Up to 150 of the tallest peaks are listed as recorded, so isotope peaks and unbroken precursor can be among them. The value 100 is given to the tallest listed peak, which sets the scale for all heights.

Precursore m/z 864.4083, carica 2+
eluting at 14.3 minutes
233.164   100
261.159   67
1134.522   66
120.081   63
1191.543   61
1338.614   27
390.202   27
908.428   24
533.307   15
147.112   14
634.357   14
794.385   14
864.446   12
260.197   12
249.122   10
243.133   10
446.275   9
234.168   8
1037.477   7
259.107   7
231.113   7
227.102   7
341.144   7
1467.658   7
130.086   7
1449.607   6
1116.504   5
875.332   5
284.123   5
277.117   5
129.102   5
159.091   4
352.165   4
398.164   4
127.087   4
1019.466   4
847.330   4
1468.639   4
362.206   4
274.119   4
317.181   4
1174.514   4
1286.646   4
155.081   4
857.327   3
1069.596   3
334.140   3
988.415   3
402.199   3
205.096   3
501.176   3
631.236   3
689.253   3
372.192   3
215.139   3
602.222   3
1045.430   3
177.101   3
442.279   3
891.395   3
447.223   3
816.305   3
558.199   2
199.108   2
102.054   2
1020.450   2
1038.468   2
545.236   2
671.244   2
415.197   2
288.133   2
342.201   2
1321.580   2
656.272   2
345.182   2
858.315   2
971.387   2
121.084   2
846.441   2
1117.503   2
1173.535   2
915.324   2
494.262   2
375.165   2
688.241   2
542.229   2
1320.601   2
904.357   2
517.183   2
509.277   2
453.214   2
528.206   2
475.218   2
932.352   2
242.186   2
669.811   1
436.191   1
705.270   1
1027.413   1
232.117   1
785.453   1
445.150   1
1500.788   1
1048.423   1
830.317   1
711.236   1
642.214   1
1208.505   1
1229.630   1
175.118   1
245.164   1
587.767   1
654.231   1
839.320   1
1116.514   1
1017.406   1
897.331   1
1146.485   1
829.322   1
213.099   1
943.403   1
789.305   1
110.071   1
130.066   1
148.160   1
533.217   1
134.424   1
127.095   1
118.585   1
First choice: FLEFGPENC[+57.0215]TSWIK (confidence 99%)
Molecular formula: C80H114N18O23S
Theoretical neutral mass: 1726.8025 Da
Error: -0.3 ppm
Matched intensity: 82%
Backbone bonds with an ion: 12 of 13
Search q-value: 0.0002
Peaks accounted for: a2 (233.164), b2 (261.159), y9 (1134.522), F immonium (120.081), y10 (1191.543), y11 (1338.614), b3 (390.202), y7 (908.428), y4 (533.307), y1 (147.112), y5 (634.357), y6 (794.385), y2 (260.197), int EF-CO (249.122), int LE (243.133), y3 (446.275), a2 isotope (234.168), y8 (1037.477), int EF-H2O (259.107), int PE (227.102), int PEN (341.144), y12 (1467.658), y1-NH3 (130.086), y9-H2O (1116.504), int GPE (284.123), int EF (277.117), y1-H2O (129.102), W immonium (159.091), int GPEN (398.164), int GP-CO (127.087), y8-H2O (1019.466), a3 (362.206), int SW (274.119), y10-NH3 (1174.514), int GP (155.081), int EFG (334.140), int FG (205.096), int PENC[+57.0215] (501.176), int PENC[+57.0215]TS (689.253), b3-H2O (372.192), int LE-CO (215.139), int PENC[+57.0215]T (602.222), int FG-CO (177.101), y7-NH3 (891.395), int LEFG (447.223), int PE-CO (199.108), E immonium (102.054), y8-NH3 (1020.450), y11-NH3 (1321.580), F immonium isotope (121.084), y9-H2O isotope (1117.503), y10-H2O (1173.535), int TSW (375.165), y11-H2O (1320.601), y2-H2O (242.186), y11^2 (669.811), y10-NH3^2 (587.767)

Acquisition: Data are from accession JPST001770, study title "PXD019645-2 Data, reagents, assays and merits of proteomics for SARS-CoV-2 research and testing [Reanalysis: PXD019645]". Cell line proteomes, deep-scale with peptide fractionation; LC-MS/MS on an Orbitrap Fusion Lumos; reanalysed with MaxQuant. Enzyme: trypsin. The peptides were measured on Orbitrap Fusion Lumos.